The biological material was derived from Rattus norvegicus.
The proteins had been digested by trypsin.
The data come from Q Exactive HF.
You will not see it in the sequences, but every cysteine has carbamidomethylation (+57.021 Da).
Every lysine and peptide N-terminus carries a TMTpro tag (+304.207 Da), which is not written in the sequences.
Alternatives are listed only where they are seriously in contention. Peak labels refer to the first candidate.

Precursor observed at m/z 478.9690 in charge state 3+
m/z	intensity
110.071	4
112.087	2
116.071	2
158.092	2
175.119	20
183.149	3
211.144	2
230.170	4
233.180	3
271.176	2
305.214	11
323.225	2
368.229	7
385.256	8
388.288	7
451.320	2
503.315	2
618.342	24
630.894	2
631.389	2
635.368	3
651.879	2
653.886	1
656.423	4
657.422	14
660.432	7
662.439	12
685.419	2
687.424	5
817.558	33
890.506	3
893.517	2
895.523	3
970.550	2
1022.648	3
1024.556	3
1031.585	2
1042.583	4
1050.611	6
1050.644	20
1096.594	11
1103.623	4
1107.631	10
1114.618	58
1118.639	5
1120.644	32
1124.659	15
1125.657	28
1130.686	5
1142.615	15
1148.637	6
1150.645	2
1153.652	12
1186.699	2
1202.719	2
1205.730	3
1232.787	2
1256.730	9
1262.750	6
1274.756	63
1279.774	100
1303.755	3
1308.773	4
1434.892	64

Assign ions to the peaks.
mz,ion
175.119,y(1)
385.256,y(3)
817.558,y(4)
503.315,b(2)
618.342,b(3)
1050.644,b(4)
630.894,b(6)++
158.092,y(1)-NH3
271.176,y(2)-NH3
368.229,y(3)-NH3
1022.648,a(4)
1434.892,prec
112.087,Imm-R-NH3
305.214,whole tag

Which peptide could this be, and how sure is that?
- PTDKPLR (strong, 90%)

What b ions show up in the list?
b2, b3, b4 and b6.

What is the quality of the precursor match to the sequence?
The calculated value is m/z 478.9690, and the resulting error is 0.0 ppm.